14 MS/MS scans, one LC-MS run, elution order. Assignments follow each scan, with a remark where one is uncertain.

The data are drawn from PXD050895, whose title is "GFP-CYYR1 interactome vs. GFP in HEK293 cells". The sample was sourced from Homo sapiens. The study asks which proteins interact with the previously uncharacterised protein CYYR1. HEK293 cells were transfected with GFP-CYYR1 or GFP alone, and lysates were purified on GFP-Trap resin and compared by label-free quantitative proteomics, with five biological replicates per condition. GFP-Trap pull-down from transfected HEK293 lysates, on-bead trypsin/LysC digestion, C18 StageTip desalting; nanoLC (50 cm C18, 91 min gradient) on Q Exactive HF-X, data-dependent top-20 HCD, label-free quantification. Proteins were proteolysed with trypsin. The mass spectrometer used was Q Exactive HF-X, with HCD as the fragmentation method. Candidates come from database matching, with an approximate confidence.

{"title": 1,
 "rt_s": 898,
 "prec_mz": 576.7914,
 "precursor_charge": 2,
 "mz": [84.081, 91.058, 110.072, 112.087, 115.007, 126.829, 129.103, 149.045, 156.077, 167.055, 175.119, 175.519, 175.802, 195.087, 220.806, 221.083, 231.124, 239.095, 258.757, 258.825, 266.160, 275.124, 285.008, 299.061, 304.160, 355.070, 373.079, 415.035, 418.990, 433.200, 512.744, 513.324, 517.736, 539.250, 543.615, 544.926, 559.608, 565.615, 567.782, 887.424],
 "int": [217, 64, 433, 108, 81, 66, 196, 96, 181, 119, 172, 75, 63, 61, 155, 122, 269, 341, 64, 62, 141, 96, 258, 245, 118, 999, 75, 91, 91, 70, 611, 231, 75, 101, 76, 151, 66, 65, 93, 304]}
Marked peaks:
| m/z | ion |
|---|---|
| 175.119 | y1 |
| 304.160 | y2 |
| 433.200 | y3 |
| 887.424 | y8 |
| 512.744 | y9++ |
| 266.160 | b2 |
| 567.782 | parent-H2O++ |
| 84.081 | Imm-K-NH3 |
| 110.072 | Imm-H |
| 112.087 | Imm-R-NH3 |
Candidate: KHGGPKDEER, 0.99
Mods: none | Theoretical neutral mass: 1151.5683 Da | Precursor mass error: -0.1 ppm

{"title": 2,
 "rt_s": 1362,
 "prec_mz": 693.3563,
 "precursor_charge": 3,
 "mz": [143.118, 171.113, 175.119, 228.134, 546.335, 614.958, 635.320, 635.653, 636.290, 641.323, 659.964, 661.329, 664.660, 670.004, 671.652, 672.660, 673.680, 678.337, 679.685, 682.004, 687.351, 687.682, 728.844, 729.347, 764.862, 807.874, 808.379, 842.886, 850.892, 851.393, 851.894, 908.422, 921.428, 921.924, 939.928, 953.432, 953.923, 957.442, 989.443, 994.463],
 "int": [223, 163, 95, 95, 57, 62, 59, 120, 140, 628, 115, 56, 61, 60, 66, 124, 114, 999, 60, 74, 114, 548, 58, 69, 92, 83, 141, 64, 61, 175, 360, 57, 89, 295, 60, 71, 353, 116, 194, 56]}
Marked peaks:
| m/z | ion |
|---|---|
| 546.335 | y5 |
| 641.323 | b6 |
| 687.351 | parent-H2O+++ |
| 687.682 | parent-NH3+++ |
Candidate: NGQVELNEFLQLM[Oxidation]SAIQK, 0.60

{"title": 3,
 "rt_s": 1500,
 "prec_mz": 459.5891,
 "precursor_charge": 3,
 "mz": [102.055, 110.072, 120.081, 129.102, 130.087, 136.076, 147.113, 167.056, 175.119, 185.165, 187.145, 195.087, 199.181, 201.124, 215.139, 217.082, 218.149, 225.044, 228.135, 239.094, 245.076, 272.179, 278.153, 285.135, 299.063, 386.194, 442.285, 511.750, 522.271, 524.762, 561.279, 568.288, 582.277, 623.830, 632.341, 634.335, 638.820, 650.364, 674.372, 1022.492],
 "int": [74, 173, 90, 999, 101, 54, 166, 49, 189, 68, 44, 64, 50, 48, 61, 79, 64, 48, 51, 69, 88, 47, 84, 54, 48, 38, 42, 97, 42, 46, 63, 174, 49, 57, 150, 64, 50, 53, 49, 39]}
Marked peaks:
| m/z | ion |
|---|---|
| 147.113 | y1 |
| 650.364 | y5 |
| 1022.492 | y8 |
| 511.750 | y8++ |
| 568.288 | y9++ |
| 632.341 | y10++ |
| 129.102 | y1-H2O |
| 130.087 | y1-NH3 |
| 623.830 | y10-NH3++ |
| 102.055 | Imm-E |
| 120.081 | Imm-F |
Candidate: IKINEEFKNNK, 0.99
Mods: none | Theoretical neutral mass: 1375.7460 Da | Precursor mass error: -0.4 ppm

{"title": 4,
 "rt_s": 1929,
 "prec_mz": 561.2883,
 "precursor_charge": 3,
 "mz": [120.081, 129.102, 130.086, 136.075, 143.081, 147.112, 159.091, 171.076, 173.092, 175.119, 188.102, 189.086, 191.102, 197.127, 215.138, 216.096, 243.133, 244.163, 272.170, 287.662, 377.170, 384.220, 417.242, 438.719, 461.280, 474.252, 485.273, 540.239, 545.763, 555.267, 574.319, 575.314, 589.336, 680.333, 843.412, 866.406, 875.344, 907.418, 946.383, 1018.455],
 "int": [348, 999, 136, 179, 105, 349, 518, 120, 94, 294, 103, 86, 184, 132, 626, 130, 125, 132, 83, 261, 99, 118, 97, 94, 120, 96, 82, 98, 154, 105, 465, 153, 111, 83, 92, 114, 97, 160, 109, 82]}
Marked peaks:
| m/z | ion |
|---|---|
| 191.102 | y2 |
| 574.319 | y6 |
| 287.662 | y6++ |
| 243.133 | b2 |
| 173.092 | y2-H2O |
| 438.719 | b7-H2O++ |
| 545.763 | b9-H2O++ |
| 215.138 | a2 |
| 485.273 | internal PGTKT |
| 159.091 | Imm-W |
Candidate: ELWAHKEVDPGTKTA, 0.60

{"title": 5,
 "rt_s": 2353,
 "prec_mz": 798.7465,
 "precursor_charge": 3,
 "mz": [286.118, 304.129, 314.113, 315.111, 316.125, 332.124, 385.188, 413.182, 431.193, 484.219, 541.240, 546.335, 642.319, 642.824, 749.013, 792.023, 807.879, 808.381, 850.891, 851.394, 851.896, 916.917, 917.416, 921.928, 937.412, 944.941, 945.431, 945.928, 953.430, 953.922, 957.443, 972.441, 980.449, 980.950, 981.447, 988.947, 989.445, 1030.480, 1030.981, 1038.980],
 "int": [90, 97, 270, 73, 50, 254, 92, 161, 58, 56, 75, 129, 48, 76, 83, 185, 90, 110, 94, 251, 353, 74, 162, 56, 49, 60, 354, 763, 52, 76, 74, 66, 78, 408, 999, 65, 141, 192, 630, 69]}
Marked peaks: nothing assigned
Candidate: LGLSVFTHHRVESGGPGTSAASAR, 0.60

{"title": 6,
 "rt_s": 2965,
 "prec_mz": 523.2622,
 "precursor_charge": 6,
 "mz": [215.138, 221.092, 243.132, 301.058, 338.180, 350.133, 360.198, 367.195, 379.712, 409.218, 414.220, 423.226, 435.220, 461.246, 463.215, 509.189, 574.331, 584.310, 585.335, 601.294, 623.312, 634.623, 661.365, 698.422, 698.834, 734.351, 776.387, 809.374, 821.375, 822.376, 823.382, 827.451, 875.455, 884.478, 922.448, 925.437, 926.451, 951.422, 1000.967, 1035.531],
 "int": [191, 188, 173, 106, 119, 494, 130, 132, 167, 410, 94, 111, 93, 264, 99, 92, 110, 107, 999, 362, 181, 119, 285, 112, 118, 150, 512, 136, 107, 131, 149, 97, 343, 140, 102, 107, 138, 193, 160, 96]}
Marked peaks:
| m/z | ion |
|---|---|
| 367.195 | y3 |
| 623.312 | y6 |
| 809.374 | y8 |
| 922.448 | y9 |
| 1035.531 | y10 |
| 243.132 | b2 |
| 951.422 | b18++ |
| 634.623 | b18+++ |
| 1000.967 | b19++ |
| 215.138 | a2 |
Candidate: LENAGGDLKDGHHHYEGAVVILDAGAQYGK, 0.90
Mods: none | Theoretical neutral mass: 3133.5217 Da | Precursor mass error: +2.5 ppm
Another precursor seems to contribute: GIVDSITGQR, 2+, precursor 523.29. Ions: y3 360.198, y4 461.246, y5 574.331, y7 776.387, y8 875.455

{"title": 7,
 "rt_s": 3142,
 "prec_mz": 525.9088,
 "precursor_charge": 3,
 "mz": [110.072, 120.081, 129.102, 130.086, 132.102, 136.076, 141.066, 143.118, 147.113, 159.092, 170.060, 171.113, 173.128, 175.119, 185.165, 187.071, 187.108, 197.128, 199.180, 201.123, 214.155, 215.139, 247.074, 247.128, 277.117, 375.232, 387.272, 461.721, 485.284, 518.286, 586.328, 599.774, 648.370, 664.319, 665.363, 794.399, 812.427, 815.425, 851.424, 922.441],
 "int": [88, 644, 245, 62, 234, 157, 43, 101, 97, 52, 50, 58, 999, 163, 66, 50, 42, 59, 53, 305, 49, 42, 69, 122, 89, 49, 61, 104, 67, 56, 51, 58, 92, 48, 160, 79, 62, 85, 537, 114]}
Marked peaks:
| m/z | ion |
|---|---|
| 132.102 | y1 |
| 247.128 | y2 |
| 922.441 | b9 |
| 461.721 | b9++ |
| 599.774 | b11++ |
| 110.072 | Imm-H |
| 120.081 | Imm-F |
Candidate: KHAVGDDAQFEMDI, 0.90
Mods: none | Theoretical neutral mass: 1574.7035 Da | Precursor mass error: +0.7 ppm

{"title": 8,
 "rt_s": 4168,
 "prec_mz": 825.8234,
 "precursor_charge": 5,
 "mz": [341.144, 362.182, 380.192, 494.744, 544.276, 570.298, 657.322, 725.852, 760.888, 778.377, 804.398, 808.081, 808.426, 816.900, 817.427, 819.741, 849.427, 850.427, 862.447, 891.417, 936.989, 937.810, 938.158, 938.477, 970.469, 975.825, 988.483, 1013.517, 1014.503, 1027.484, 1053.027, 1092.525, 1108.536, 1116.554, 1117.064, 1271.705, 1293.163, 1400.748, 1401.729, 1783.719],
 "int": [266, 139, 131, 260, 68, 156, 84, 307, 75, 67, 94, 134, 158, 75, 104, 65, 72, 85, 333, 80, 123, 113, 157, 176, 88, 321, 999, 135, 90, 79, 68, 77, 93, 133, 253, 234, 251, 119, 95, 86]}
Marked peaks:
| m/z | ion |
|---|---|
| 570.298 | y6 |
| 657.322 | y7 |
| 804.398 | y8 |
| 891.417 | y9 |
| 988.483 | y10 |
| 494.744 | y10++ |
| 544.276 | y11++ |
| 1027.484 | b10 |
| 936.989 | b18++ |
| 808.081 | b23+++ |
| 1293.163 | b24++ |
| 862.447 | b24+++ |
| 937.810 | b26+++ |
| 975.825 | b27+++ |
| 1013.517 | b28+++ |
| 970.469 | y10-H2O |
| 850.427 | b17-NH3++ |
| 341.144 | internal PEN |
Candidate: NRDSQNGAIAPGHVSVIRPPQNLYPENIVPSFSPGPSGR, 0.90
Mods: none | Theoretical neutral mass: 4124.0940 Da | Precursor mass error: -3.2 ppm

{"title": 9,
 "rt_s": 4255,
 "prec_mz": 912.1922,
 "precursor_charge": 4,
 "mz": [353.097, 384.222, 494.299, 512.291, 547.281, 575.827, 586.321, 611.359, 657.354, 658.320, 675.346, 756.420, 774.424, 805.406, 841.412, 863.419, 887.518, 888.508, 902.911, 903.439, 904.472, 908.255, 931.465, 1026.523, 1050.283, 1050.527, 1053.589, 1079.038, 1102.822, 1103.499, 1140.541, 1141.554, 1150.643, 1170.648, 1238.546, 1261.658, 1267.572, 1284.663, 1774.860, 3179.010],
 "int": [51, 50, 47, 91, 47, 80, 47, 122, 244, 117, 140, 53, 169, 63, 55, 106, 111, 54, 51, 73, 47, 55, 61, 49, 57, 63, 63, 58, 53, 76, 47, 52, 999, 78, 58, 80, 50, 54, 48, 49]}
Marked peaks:
| m/z | ion |
|---|---|
| 512.291 | y4 |
| 611.359 | y5 |
| 774.424 | y6 |
| 887.518 | y7 |
| 1170.648 | y10 |
| 1102.822 | y28+++ |
| 1140.541 | y29+++ |
| 1238.546 | b21++ |
| 756.420 | y6-H2O |
| 903.439 | b16-NH3++ |
Candidate: ILIVDWDVHHGNGTQHM[Oxidation]FEDDPSVLYVSLHR, 0.60

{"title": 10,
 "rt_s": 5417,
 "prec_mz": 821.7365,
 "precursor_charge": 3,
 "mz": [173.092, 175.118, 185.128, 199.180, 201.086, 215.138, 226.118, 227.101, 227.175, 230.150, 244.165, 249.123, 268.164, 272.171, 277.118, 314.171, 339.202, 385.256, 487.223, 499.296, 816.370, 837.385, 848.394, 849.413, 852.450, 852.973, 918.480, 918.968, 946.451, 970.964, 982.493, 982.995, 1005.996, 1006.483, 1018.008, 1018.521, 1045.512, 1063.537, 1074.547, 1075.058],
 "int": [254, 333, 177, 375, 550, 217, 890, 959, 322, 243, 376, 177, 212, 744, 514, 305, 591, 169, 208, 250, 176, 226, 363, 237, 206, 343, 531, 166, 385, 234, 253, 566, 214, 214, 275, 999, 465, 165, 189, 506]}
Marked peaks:
| m/z | ion |
|---|---|
| 230.150 | b2 |
| 946.451 | b8 |
| 1045.512 | b9 |
| 837.385 | b16++ |
| 227.101 | y2-H2O |
| 970.964 | b19-H2O++ |
Candidate: TKPM[Oxidation]LETEVLDNDGGGLATIFEP, 0.60

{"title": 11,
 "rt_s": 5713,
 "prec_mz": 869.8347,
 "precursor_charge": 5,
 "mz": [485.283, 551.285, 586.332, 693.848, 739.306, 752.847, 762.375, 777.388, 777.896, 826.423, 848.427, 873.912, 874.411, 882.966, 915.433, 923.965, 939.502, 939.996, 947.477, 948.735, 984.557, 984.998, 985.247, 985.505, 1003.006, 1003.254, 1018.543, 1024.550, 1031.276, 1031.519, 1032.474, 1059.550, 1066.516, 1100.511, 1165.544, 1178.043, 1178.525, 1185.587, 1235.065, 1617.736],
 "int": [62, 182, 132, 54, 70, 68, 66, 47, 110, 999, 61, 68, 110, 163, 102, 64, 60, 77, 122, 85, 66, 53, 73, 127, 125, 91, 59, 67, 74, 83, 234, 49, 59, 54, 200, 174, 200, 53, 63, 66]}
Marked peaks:
| m/z | ion |
|---|---|
| 586.332 | y5 |
| 848.427 | y7 |
| 693.848 | y12++ |
| 777.896 | y14++ |
| 826.423 | y15++ |
| 551.285 | y15+++ |
| 882.966 | y16++ |
| 939.502 | y17++ |
| 1024.550 | y19++ |
| 985.505 | y27+++ |
| 739.306 | b6 |
| 752.847 | b12++ |
| 873.912 | b14++ |
| 1032.474 | b17++ |
| 1178.043 | b20++ |
| 915.433 | b15-H2O++ |
| 874.411 | b14++ M+1 |
| 939.996 | y17++ M+1 |
Candidate: [Gln->pyro-Glu]-QHEDFVWLHDTLIETTDYAGLIIPPAPTKPDFDGPREK, 0.90
Mods: cyclisation to pyroglutamate on the N-terminus | Theoretical neutral mass: 4344.1379 Da | Precursor mass error: -0.2 ppm

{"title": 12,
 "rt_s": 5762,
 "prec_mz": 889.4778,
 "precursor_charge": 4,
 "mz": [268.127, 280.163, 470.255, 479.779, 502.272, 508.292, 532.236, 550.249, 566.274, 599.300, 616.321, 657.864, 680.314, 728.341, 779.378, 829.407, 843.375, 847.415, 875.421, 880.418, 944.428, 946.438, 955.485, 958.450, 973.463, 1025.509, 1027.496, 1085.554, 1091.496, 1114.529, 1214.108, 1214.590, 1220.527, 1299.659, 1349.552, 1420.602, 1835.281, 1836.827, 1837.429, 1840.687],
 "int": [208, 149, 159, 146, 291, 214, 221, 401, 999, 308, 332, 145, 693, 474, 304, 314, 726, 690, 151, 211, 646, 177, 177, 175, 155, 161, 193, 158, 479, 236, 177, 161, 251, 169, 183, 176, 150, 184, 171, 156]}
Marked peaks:
| m/z | ion |
|---|---|
| 955.485 | y16++ |
| 1085.554 | y18++ |
| 1214.108 | y21++ |
| 479.779 | b9++ |
| 508.292 | b10++ |
| 657.864 | b13++ |
| 616.321 | y11-H2O++ |
Candidate: HRPIGIGVQGLADAFILMRYPFESAEAQLLNK, 0.60
Another precursor seems to contribute: YSIGEPTVPSTLAEEFTYNPFM[Oxidation]R, 3+, precursor 889.09. Ions: b5 550.249, y4 566.274, y5 680.314, y6 843.375, b8 847.415, y9 1220.527, y11 1420.602

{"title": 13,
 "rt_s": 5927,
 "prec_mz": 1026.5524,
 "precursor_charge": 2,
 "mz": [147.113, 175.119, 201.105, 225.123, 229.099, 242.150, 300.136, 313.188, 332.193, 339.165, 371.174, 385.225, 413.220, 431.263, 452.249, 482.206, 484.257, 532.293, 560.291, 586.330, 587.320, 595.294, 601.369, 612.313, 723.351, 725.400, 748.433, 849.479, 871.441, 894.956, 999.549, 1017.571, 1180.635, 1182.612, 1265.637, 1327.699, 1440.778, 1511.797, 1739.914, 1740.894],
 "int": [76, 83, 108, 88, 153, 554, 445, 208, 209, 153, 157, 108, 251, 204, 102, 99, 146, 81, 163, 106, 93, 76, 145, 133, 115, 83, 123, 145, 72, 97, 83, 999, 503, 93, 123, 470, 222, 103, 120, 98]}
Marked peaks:
| m/z | ion |
|---|---|
| 147.113 | y1 |
| 332.193 | y3 |
| 431.263 | y4 |
| 601.369 | y6 |
| 748.433 | y7 |
| 849.479 | y8 |
| 1017.571 | y10 |
| 1180.635 | y11 |
| 1327.699 | y12 |
| 1440.778 | y13 |
| 1739.914 | y16 |
| 242.150 | b2 |
| 313.188 | b3 |
| 612.313 | b6 |
| 725.400 | b7 |
| 452.249 | y9-NH3++ |
| 999.549 | y10-H2O |
| 225.123 | b2-NH3 |
| 595.294 | b6-NH3 |
| 201.105 | internal PM-CO |
| 229.099 | internal PM |
| 300.136 | internal APM |
| 371.174 | internal APMA |
| 413.220 | internal PMAL |
| 560.291 | internal PMALF |
| 587.320 | internal PATFGI |
| 723.351 | internal PMALFY |
Candidate: LQAPMALFYPATFGIVGQK, 0.99
Mods: none | Theoretical neutral mass: 2051.0914 Da | Precursor mass error: -0.6 ppm

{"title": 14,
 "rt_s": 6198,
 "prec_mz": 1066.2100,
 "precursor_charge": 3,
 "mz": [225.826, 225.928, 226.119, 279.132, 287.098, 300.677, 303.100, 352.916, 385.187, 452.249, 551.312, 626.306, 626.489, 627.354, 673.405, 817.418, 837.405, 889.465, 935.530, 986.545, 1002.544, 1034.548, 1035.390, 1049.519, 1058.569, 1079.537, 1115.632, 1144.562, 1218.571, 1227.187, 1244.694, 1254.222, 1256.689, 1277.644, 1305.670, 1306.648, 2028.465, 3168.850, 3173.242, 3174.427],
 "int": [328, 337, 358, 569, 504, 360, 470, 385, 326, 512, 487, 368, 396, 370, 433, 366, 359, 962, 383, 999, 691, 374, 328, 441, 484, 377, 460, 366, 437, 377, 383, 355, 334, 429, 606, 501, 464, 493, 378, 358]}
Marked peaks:
| m/z | ion |
|---|---|
| 673.405 | y5 |
| 889.465 | y7 |
| 1002.544 | y8 |
| 1115.632 | y9 |
| 303.100 | b2 |
Candidate: [Acetyl]-MEVKDANSALLSNYEVFQLLTDLKEQR, 0.60